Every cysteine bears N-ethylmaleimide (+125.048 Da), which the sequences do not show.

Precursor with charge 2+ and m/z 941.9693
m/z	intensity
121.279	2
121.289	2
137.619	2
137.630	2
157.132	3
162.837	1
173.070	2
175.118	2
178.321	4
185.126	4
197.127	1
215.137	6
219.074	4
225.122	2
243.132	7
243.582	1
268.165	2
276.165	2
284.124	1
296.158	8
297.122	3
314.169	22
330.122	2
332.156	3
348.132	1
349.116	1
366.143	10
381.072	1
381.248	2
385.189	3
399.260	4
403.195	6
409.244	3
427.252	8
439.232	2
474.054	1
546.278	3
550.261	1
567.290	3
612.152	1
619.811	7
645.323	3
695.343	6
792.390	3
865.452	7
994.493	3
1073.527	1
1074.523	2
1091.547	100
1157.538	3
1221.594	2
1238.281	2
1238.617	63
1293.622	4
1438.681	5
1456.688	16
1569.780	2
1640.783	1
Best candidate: EIALW[Dioxidation]FPEGIQQYTR (0.90)
PTMs: dioxidation on W5 | Elemental formula: C87H127N21O26 | Precursor mass error: -1.1 ppm | Share of listed intensity explained: 86% | Bond coverage: 12 of 14 | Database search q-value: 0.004 | Source protein: Nucleoside diphosphate kinase (FGENESH: predicted gene_7.522, A0A0K3CM94) | Measured neutral mass: 1881.924 Da
Marked peaks:
121.279	2	?
121.289	2	?
137.619	2	?
137.630	2	?
157.132	3	internal IA-CO
162.837	1	?
173.070	2	?
175.118	2	y1
178.321	4	?
185.126	4	internal IA
197.127	1	?
215.137	6	a2
219.074	4	?
225.122	2	b2-H2O
243.132	7	b2
243.582	1	?
268.165	2	?
276.165	2	y2
284.124	1	internal PEG
296.158	8	b3-H2O
297.122	3	?
314.169	22	b3
330.122	2	?
332.156	3	?
348.132	1	?
349.116	1	?
366.143	10	internal W[Dioxidation]F
381.072	1	?
381.248	2	?
385.189	3	?
399.260	4	a4
403.195	6	internal ALW[Dioxidation]
409.244	3	b4-H2O
427.252	8	b4
439.232	2	y3
474.054	1	?
546.278	3	y9²⁺
550.261	1	y4-NH3
567.290	3	y4
612.152	1	?
619.811	7	y10²⁺
645.323	3	b5
695.343	6	y5
792.390	3	b6
865.452	7	y7
994.493	3	y8
1073.527	1	y9-H2O
1074.523	2	y9-NH3
1091.547	100	y9
1157.538	3	?
1221.594	2	y10-NH3
1238.281	2	?
1238.617	63	y10
1293.622	4	?
1438.681	5	y11-H2O
1456.688	16	y11
1569.780	2	y12
1640.783	1	y13

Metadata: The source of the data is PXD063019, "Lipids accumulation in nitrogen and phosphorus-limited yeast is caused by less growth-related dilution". Species in the dataset: Yarrowia lipolytica and Rhodotorula toruloides. Recorded for this sample: strain: IFO0880; material: cells; method: label-free data-dependent acquisition, Orbitrap Fusion Lumos. Digestion of the proteins employed trypsin. MS2 fragmentation method: HCD.